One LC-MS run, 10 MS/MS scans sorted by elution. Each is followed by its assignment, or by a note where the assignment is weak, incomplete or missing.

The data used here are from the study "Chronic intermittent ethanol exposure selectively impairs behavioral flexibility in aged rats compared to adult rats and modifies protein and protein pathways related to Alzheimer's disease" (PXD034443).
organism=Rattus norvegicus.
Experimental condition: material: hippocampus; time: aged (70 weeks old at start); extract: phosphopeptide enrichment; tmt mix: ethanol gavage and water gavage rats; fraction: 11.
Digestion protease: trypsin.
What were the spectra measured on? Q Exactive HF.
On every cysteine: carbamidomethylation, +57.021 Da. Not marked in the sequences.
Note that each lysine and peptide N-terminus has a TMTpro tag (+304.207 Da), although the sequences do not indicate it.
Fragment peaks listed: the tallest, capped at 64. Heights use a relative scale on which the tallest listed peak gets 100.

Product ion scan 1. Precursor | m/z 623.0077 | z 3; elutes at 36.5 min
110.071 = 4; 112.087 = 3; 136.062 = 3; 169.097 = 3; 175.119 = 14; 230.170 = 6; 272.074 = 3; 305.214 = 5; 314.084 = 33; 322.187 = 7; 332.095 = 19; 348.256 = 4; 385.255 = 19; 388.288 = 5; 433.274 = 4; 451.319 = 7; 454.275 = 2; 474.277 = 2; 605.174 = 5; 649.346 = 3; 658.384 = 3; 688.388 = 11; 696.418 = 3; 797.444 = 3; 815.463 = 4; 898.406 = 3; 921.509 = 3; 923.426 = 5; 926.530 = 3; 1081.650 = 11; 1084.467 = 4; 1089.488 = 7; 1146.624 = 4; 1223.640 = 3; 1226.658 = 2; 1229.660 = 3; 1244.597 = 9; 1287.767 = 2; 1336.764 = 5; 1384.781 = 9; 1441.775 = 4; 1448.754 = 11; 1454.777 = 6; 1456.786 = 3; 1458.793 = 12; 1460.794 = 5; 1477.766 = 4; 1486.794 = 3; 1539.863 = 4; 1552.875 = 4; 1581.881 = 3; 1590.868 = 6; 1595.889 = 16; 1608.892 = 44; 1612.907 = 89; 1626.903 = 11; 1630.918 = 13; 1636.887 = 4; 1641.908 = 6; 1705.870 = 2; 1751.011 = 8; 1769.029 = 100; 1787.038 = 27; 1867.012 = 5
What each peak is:
- imm. H, 110.071
- imm. R-NH3, 112.087
- y1, 175.119
- tag ion, 305.214
- y3, 385.255
- b1, 433.274
- y4-H3PO4, 454.275
- b3, 649.346
- b6²⁺, 658.384
- y6-H3PO4, 688.388
- b4, 1081.650
- y9-H3PO4, 1336.764
- b7-H3PO4, 1384.781
- precursor, 1867.012
Proposed sequence: QSEKPHS(ph)PLR (0.90)

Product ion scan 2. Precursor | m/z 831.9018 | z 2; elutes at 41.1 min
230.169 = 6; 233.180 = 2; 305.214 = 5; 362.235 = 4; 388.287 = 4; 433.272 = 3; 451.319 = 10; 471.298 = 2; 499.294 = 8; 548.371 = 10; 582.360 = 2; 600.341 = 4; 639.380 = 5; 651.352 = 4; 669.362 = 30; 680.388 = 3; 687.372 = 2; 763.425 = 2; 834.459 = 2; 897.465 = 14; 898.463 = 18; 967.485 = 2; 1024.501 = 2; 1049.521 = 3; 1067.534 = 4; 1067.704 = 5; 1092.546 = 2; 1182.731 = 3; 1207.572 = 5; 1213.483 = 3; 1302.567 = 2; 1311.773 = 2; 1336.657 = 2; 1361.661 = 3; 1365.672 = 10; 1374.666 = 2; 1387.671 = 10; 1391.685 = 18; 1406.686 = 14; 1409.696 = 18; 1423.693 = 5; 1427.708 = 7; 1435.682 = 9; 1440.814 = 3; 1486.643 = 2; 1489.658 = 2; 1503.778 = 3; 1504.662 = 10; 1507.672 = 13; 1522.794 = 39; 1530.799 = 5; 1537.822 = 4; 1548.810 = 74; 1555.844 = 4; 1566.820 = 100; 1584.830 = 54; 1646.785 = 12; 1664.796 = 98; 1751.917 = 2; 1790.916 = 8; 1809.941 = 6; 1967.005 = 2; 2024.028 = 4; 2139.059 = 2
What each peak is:
- tag ion, 305.214
- b1, 362.235
- y1, 451.319
- a2, 471.298
- b2, 499.294
- y2, 582.360
- b3, 600.341
- y3, 639.380
- b4-H3PO4, 669.362
Proposed sequence: GHTS(ph)PCGMK (0.90)

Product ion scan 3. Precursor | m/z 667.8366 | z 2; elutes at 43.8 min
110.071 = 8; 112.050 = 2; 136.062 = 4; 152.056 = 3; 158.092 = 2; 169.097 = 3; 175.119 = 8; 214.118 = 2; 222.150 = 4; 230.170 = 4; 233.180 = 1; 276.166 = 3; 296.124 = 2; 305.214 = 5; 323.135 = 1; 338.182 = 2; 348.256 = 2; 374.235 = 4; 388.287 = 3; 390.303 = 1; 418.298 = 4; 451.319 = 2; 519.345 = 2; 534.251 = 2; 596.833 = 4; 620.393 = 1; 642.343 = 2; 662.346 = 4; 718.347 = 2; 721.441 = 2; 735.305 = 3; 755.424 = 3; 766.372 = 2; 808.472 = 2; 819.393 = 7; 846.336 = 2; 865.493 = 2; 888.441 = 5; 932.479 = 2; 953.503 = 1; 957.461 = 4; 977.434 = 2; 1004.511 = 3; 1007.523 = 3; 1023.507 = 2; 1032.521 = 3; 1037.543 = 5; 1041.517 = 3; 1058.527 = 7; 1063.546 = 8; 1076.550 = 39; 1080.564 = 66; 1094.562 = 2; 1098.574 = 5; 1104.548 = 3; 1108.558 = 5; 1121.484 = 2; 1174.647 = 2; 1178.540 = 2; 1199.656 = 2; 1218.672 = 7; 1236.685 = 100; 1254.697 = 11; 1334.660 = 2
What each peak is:
- y1-NH3, 158.092
- y1, 175.119
- tag ion, 305.214
- a1, 390.303
- b1, 418.298
- b2, 519.345
- b3, 620.393
- y7-H3PO4, 718.347
- b4, 721.441
- b5, 808.472
- y8-H3PO4, 819.393
- b6, 865.493
- precursor, 1334.660
Proposed sequence: LTTTSGQS(ph)R (0.90)

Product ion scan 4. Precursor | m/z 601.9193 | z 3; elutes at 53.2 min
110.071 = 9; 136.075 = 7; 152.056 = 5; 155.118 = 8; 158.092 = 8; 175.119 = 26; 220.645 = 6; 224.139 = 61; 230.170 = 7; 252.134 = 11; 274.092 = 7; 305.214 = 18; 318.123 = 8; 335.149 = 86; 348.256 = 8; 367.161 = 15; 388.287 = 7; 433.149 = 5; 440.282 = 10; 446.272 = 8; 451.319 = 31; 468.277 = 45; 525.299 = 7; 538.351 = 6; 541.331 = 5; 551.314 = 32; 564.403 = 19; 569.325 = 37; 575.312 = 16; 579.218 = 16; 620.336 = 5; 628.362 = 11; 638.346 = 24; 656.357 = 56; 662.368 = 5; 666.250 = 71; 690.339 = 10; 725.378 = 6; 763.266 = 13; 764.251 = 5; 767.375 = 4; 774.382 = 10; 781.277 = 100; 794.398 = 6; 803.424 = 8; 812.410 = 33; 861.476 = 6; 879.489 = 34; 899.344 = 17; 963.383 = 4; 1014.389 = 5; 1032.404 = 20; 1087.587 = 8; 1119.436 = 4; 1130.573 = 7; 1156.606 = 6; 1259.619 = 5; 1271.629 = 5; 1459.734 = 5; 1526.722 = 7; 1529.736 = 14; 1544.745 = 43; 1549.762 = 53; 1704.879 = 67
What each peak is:
- imm. Y, 136.075
- y1-NH3, 158.092
- y1, 175.119
- tag ion, 305.214
- y2-NH3, 318.123
- y2, 335.149
- y3-NH3, 433.149
- a1, 440.282
- b1, 468.277
- a2, 541.331
- b2-H2O, 551.314
- b2, 569.325
- y4, 579.218
- a3, 628.362
- b3-H2O, 638.346
- b3, 656.357
- y5, 666.250
- b4-H2O, 725.378
- y6-H2O, 763.266
- y6-NH3, 764.251
- y6, 781.277
- b5-H3PO4, 812.410
- y8-H3PO4, 963.383
Proposed sequence: YTSSS(ph)LDSEDCR (0.65) or YTSS(ph)SLDSEDCR (0.30)

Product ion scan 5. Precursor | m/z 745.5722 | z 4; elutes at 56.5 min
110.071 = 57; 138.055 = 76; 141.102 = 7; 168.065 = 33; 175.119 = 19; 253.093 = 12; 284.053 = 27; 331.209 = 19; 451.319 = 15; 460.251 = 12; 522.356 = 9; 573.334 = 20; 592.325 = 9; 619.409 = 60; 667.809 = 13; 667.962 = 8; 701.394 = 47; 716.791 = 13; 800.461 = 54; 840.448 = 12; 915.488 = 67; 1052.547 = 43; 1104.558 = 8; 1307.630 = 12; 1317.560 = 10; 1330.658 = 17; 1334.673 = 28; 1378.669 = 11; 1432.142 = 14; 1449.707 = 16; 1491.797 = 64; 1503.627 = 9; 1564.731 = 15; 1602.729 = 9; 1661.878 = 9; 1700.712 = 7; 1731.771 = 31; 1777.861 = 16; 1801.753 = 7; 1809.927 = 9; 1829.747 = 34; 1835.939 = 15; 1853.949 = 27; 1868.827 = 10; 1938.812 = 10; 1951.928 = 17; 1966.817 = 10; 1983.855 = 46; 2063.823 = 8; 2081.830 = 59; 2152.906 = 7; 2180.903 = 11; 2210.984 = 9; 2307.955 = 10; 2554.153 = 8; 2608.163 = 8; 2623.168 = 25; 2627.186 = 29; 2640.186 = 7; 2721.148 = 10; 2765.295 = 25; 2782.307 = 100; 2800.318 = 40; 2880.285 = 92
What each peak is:
- imm. H, 110.071
- y1, 175.119
- y3, 331.209
- y4, 460.251
- y5, 573.334
- b3, 592.325
- b10-H3PO4²⁺, 667.809
- y6, 701.394
- b10²⁺, 716.791
- y7, 800.461
- y8, 915.488
- y9, 1052.547
- b8-H3PO4, 1104.558
- y12-H3PO4, 1307.630
- b9, 1317.560
- y13-H3PO4, 1378.669
- y14-H3PO4, 1449.707
- b11, 1503.627
- y15-H3PO4, 1564.731
- b14-H3PO4, 1700.712
- b15-H3PO4, 1829.747
- b16-H3PO4, 1966.817
- b17-H3PO4, 2081.830
- b18-H3PO4, 2180.903
Proposed sequence: TGES(ph)ARSEDDAAS(ph)GEHDVQIEGVR (0.70) or TGESARS(ph)EDDAAS(ph)GEHDVQIEGVR (0.25)

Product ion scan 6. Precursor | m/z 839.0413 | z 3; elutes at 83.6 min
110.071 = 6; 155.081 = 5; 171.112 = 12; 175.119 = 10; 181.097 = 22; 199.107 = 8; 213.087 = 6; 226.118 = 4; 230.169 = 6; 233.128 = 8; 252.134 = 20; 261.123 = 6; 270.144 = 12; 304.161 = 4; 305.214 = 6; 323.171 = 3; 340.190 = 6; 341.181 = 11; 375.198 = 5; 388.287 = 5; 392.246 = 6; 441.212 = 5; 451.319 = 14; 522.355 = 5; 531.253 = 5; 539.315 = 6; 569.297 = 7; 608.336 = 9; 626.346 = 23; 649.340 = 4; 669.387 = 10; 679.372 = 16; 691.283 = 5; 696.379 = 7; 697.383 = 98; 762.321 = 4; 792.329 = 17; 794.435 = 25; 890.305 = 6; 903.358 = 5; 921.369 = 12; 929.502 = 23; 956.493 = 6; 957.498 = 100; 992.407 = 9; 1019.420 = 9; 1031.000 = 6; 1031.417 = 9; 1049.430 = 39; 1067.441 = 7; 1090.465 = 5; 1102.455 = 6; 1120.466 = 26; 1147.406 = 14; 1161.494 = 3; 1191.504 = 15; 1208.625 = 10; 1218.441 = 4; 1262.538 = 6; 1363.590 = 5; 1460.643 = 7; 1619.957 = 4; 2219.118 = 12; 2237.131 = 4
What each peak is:
- int(PT-CO), 171.112
- y1, 175.119
- int(PT-H2O), 181.097
- int(PT), 199.107
- int(PY-CO), 233.128
- int(PTA-H2O), 252.134
- int(PY), 261.123
- int(PTA), 270.144
- y2, 304.161
- tag ion, 305.214
- int(PTAA), 341.181
- y3, 375.198
- b1, 392.246
- y5-H3PO4, 531.253
- b2, 539.315
- b3-H2O, 608.336
- b3, 626.346
- a4, 669.387
- b4-H2O, 679.372
- y6-H3PO4, 691.283
- b4, 697.383
- y7-H3PO4, 792.329
- b5, 794.435
- y7, 890.305
- y8-H3PO4, 921.369
- a6, 929.502
- b6, 957.498
- y9-H3PO4, 992.407
- y10-H3PO4, 1049.430
- y11-H3PO4, 1120.466
- y10, 1147.406
- y12-H3PO4, 1191.504
- b9-H2O, 1208.625
- y11, 1218.441
- y13-H3PO4, 1262.538
- y14-H3PO4, 1363.590
- y15-H3PO4, 1460.643
Proposed sequence: SFSAPYPTAAAGAETCSS(ph)AER (0.55) or SFSAPYPTAAAGAETCS(ph)SAER (0.45)

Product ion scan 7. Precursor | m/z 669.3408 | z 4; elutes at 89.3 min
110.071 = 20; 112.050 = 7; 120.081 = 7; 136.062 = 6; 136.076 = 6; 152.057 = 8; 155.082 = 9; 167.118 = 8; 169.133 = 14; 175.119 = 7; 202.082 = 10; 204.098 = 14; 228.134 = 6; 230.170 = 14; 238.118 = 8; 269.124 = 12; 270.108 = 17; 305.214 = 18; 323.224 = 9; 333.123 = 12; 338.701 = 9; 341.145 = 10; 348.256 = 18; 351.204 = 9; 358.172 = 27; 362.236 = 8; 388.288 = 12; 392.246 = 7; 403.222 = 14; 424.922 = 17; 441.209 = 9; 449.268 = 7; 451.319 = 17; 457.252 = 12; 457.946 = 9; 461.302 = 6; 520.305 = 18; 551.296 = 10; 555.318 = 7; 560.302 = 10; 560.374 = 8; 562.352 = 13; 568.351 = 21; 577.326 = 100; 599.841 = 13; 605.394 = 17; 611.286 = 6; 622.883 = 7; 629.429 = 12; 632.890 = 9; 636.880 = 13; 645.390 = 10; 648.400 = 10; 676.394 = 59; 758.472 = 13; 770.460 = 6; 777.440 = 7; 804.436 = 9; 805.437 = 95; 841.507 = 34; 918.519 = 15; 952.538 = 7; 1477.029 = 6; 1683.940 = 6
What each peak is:
- y2, 204.098
- int(AGV), 228.134
- int(PGN), 269.124
- tag ion, 305.214
- int(NSM), 333.123
- y4-NH3, 341.145
- y4, 358.172
- b1, 362.236
- y5-H3PO4, 441.209
- b2, 449.268
- b3, 520.305
- b4, 577.326
- y9-H3PO4²⁺, 599.841
- int(PVK), 629.429
- a5, 648.400
- b5, 676.394
- int(PVKE), 758.472
- a6, 777.440
- b6, 805.437
- b7, 918.519
Proposed sequence: GSAGVELNSMQPVKET(ph)PGNA (0.95)

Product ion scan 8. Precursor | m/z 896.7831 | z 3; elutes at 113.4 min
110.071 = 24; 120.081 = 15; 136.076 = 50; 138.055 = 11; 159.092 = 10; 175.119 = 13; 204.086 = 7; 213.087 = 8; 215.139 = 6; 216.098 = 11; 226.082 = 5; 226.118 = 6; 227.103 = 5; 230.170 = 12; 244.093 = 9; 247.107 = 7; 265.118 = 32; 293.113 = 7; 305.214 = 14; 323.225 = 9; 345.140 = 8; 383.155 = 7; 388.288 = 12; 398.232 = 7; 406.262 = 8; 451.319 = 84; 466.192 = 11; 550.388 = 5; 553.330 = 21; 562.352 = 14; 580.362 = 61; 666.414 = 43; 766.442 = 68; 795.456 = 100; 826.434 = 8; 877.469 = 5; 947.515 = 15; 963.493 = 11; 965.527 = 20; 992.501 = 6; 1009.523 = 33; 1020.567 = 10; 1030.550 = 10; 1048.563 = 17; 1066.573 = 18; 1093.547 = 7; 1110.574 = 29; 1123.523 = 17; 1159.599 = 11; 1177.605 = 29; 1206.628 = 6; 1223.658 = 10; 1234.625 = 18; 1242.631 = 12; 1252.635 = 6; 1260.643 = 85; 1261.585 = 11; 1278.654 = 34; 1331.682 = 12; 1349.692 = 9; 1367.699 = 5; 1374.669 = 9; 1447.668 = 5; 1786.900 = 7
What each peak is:
- imm. F, 120.081
- imm. W, 159.092
- int(LT), 215.139
- int(TN), 216.098
- int(NE-H2O), 226.082
- int(NE), 244.093
- tag ion, 305.214
- int(TNE), 345.140
- b1, 406.262
- y1, 451.319
- b2, 553.330
- y2-H2O, 562.352
- y2, 580.362
- b3, 666.414
- y3, 766.442
- b4, 795.456
- y4-H2O, 877.469
- b6-H3PO4, 965.527
- y5-NH3, 992.501
- y5, 1009.523
- b7-H3PO4, 1066.573
- y6-NH3, 1093.547
- y6, 1110.574
- y7-NH3, 1206.628
- y7, 1223.658
- b10-H3PO4, 1367.699
- b10-H2O, 1447.668
Proposed sequence: TFLETS(ph)TETALTNEWEK (0.55) or TFLET(ph)STETALTNEWEK (0.35) or TFLETST(ph)ETALTNEWEK (0.05)

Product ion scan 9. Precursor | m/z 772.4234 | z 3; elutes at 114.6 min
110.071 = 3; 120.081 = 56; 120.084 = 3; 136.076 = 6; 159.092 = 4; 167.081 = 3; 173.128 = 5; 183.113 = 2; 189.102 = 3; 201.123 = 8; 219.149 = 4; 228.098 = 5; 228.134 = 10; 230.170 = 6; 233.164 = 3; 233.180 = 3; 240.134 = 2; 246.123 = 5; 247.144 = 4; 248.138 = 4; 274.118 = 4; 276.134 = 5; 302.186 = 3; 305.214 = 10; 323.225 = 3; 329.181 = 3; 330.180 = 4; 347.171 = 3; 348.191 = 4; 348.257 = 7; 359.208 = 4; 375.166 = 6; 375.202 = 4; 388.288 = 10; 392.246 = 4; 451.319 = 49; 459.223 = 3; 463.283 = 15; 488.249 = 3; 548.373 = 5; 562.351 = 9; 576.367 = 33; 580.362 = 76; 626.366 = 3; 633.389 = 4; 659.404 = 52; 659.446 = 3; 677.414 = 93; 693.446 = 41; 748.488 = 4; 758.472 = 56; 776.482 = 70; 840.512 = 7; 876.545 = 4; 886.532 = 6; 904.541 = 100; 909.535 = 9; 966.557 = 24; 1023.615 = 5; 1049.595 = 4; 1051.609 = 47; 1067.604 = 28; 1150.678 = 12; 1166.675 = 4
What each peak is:
- imm. F, 120.081
- int(TV-CO), 173.128
- int(TV-H2O), 183.113
- int(TV), 201.123
- int(FV-CO), 219.149
- int(VQ), 228.134
- int(FV), 247.144
- int(QF-CO), 248.138
- int(QF), 276.134
- tag ion, 305.214
- int(TVQ), 329.181
- int(FVT-H2O), 330.180
- int(FVT), 348.191
- int(VQF), 375.202
- b1, 392.246
- y1, 451.319
- b2, 463.283
- a3, 548.373
- y2-H2O, 562.351
- b3, 576.367
- y2, 580.362
- b4-H2O, 659.404
- b4, 677.414
- y3, 693.446
- a5, 748.488
- b5-H2O, 758.472
- b5, 776.482
- y4, 840.512
- a6, 876.545
- b6-H2O, 886.532
- b6, 904.541
- y5-H3PO4, 909.535
- y6-H3PO4, 966.557
- a7, 1023.615
- b7, 1051.609
- y7-H3PO4, 1067.604
- b8, 1150.678
- y8-H3PO4, 1166.675
Proposed sequence: SALTVQFVTGS(ph)FIEK (0.99)

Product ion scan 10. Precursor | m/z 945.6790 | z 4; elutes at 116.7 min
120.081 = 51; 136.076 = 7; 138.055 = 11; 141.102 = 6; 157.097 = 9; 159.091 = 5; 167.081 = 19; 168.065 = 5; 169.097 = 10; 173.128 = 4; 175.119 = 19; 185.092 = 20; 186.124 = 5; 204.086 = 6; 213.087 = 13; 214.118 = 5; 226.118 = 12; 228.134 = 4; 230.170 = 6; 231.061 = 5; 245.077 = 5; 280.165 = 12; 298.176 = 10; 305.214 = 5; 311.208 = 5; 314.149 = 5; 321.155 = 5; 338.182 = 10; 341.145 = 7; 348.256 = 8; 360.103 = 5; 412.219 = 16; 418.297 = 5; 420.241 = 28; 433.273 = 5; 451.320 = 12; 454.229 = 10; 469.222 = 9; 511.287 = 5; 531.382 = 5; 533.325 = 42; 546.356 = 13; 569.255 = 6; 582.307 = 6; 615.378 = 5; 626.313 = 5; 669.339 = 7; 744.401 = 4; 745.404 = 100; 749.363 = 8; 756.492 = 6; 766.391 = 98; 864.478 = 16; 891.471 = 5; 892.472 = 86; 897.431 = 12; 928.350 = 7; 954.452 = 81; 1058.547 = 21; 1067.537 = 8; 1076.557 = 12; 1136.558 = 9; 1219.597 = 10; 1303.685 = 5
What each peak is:
- imm. F, 120.081
- imm. Y, 136.076
- int(PA-CO), 141.102
- int(PS-CO), 157.097
- int(PS-H2O), 167.081
- int(PA), 169.097
- y1, 175.119
- int(PS), 185.092
- int(NV-CO), 186.124
- int(PD), 213.087
- int(NV), 214.118
- int(PAG), 226.118
- int(IN), 228.134
- int(DD), 231.061
- int(DE), 245.077
- int(PSI-H2O), 280.165
- int(PSI), 298.176
- tag ion, 305.214
- y2-NH3, 321.155
- y2, 338.182
- int(DPAG), 341.145
- int(DDE), 360.103
- int(PSIN), 412.219
- b1, 420.241
- int(PAGLD), 454.229
- y3, 469.222
- int(PSINV), 511.287
- b2, 533.325
- int(PAGLDD), 569.255
- y4, 582.307
- int(PSINVD), 626.313
- y5, 669.339
- b4, 745.404
- y6-NH3, 749.363
- y6, 766.391
- a5, 864.478
- b5, 892.472
- y7, 897.431
- y8, 954.452
- b7-H2O, 1058.547
- y9, 1067.537
- b7, 1076.557
- y10-H3PO4, 1136.558
- b9, 1303.685
Proposed sequence: DLPDFPSINVDPAGLDDEDDTS(ph)IGMPSLMYR (0.90) or DLPDFPSINVDPAGLDDEDDT(ph)SIGMPSLMYR (0.05)